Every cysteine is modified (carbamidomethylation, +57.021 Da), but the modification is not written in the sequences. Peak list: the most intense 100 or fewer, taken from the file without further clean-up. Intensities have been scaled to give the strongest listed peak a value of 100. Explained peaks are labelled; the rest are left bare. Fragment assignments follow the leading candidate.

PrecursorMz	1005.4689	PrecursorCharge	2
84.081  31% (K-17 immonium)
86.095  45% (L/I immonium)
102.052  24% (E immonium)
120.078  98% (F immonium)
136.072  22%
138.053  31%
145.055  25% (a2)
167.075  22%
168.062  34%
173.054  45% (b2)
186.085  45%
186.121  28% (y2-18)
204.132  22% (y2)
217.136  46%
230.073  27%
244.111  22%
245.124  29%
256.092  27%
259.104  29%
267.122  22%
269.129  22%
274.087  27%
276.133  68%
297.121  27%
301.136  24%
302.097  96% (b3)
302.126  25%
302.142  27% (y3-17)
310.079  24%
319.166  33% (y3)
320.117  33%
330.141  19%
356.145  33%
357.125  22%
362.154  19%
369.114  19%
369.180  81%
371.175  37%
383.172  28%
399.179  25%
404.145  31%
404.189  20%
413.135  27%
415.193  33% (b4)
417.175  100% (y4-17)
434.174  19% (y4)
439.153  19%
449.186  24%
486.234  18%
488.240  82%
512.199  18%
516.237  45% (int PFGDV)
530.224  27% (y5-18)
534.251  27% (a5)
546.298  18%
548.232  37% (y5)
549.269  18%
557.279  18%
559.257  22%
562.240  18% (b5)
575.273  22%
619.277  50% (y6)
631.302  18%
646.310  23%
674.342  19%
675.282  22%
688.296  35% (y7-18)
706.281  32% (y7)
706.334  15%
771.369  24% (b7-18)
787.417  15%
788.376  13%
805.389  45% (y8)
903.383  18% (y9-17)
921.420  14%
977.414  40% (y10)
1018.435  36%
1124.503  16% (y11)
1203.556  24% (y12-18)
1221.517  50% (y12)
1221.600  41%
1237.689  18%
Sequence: N(deam)GELFQVPFGDVSANDDGK (98%)
Molecular formula: C87H128N22O33 | Calculated mass: 2008.9014 Da | Precursor mass error: +10.9 ppm | Intensity explained: 43% | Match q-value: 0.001 | Precursor neutral mass: 2008.923 Da | Stretches of unproven order: N1-G2, Q6-V7, G10-D11, G18-K19

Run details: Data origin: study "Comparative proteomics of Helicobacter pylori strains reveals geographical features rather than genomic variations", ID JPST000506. The sample: organism: Helicobacter pylori. Proteins were digested with trypsin.